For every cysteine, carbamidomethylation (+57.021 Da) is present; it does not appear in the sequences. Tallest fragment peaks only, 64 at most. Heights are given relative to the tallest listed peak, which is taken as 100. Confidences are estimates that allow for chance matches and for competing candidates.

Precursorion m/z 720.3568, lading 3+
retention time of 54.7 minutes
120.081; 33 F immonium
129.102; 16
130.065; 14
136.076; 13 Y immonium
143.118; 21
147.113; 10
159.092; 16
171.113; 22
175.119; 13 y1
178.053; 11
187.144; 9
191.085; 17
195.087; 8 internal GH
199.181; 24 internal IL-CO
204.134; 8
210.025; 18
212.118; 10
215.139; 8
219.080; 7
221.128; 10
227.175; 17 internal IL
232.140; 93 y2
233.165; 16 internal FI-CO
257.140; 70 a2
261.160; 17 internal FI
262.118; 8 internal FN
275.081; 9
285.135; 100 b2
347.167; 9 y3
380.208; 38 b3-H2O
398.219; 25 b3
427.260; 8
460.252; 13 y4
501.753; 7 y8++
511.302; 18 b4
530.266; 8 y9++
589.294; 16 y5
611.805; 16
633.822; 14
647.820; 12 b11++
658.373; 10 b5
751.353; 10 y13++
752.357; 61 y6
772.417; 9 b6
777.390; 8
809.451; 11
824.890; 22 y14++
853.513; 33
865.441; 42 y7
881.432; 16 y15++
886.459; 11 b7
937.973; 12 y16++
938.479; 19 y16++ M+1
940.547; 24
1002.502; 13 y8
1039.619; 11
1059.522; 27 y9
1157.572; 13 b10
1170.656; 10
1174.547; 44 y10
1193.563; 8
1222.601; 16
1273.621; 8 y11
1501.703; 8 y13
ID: HFILFNNVDGHLYELDGR
ID confidence: 90%
Molecular formula: C99H143N27O28
Theoretical neutral mass: 2158.0596 Da
Error: -5.1 ppm
Intensity explained: 71%
Backbone bonds with an ion: 16 of 17
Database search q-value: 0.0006
Source protein: Ubiquitin carboxyl-terminal hydrolase isozyme L1 (UCHL1, P09936)
Protein's organism: Homo sapiens
Neutral mass: 2158.049 Da
Cleavage: one end was not made by the enzyme
Order not fixed by the main ion series: H1-F2

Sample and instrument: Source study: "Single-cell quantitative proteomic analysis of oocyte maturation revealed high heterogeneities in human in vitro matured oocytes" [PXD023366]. The sample is from Homo sapiens. Conditions of this sample: material: oocyte (single cell); time: germinal vesicle stage; treatment: none (immature). Cleaved with trypsin. Fragmentation by HCD; spectra measured on Q Exactive HF.